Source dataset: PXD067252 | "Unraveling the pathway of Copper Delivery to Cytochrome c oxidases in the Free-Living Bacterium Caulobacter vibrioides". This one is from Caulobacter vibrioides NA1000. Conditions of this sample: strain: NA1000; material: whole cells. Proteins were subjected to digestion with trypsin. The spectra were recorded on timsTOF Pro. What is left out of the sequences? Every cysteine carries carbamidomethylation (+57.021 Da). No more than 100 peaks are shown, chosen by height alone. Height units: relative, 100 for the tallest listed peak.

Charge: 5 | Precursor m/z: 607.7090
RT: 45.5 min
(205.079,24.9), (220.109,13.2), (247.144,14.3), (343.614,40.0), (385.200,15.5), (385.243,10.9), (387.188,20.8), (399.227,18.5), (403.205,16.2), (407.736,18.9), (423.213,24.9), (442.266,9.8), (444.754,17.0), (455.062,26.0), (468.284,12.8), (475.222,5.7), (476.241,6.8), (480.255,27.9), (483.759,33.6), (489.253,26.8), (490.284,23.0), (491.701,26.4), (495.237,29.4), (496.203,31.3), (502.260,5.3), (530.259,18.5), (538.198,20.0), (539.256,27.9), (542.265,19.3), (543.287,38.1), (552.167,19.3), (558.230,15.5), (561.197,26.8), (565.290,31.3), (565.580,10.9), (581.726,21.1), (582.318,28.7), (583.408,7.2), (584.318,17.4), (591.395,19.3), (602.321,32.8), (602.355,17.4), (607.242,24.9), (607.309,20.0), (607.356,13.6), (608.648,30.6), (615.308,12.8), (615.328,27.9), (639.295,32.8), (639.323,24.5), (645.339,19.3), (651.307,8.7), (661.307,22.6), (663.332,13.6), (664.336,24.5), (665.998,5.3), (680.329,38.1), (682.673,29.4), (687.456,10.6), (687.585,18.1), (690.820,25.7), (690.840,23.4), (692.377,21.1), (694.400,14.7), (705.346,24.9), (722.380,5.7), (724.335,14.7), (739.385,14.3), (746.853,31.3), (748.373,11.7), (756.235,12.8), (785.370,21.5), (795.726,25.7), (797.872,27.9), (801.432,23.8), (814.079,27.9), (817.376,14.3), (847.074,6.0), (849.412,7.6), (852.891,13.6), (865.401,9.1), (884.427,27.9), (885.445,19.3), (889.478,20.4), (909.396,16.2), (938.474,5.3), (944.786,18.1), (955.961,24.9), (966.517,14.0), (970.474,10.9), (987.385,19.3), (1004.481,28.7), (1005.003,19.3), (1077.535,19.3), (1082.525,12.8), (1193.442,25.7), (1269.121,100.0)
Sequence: VVGLEPGEFVHTFGDAHLYLNHLDQAR
Conf.: very likely, 90%
Modifications: none
Chemical formula: C138H204N38O40
Monoisotopic mass: 3033.5097 Da
Intensity explained: 17%
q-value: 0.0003
From protein: Thymidylate synthase (thyA, Q9A6H0)
Residues: 207-233
Order not shown by the fragments: V1-E5, G7-V10, H11-T12, F13-L18, L20-N21, L23-R27
Ions assigned:
483.759,y8²⁺
565.290,y9²⁺
584.318,y5-H2O
602.321,y5
739.385,y6
814.079,y21³⁺
885.445,y15²⁺
966.517,y8
1004.481,y17²⁺
1082.525,b20-H2O²⁺
1269.121,y22²⁺